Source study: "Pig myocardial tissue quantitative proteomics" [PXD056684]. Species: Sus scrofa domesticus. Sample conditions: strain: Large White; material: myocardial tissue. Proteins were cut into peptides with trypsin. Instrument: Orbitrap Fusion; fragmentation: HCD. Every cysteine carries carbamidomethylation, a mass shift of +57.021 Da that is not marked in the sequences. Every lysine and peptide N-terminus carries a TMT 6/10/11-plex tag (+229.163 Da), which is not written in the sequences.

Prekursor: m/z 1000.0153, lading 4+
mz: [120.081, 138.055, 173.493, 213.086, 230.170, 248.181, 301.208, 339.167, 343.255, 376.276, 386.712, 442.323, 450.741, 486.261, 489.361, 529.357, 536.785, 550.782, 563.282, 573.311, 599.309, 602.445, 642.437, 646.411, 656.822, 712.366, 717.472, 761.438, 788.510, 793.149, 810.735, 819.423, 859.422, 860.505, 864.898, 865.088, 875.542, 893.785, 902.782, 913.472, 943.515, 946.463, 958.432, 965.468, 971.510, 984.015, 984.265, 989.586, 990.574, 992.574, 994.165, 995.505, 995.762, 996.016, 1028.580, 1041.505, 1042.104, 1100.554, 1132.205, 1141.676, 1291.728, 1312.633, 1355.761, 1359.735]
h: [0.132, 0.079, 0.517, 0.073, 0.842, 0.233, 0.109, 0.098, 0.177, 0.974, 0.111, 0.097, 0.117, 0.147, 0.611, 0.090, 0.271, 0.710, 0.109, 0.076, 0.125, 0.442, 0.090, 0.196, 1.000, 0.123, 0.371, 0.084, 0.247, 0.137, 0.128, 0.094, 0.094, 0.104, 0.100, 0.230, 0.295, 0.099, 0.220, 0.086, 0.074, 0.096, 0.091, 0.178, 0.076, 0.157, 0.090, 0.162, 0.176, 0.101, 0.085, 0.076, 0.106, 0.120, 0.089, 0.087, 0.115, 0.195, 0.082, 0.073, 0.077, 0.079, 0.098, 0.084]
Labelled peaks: internal-PD = 213.09, tag ion = 230.17, y1 = 376.28, b4++ = 386.71, b5++ = 450.74, b6++ = 486.26, y2 = 489.36, b7++ = 550.78, b8++ = 599.31, y3 = 602.45, b9++ = 656.82, y4 = 717.47, y5 = 788.51, b18+++ = 810.74, b13++ = 864.90, b19+++ = 865.09, y6 = 875.54, b20+++ = 902.78, a6 = 943.52, b21+++ = 946.46, b22+++ = 965.47, b6 = 971.51, y7 = 990.57, p-H2O++++ = 995.51, p-NH3++++ = 995.76, p-NH3++++ 13C = 996.02, b24+++ = 1041.51, y15++ = 1042.10, b7 = 1100.55, b9 = 1312.63
Candidate: QREEQAEPDGTEEADKSAYLMGLN[Deamidated]SADLLK
Posterior probability: 50%
Also possible: QREEQAEPDGTEEADKSAYLMGLNSADLLK with an M+1 precursor [40%]
The extra dalton could be deamidation or an isotope peak.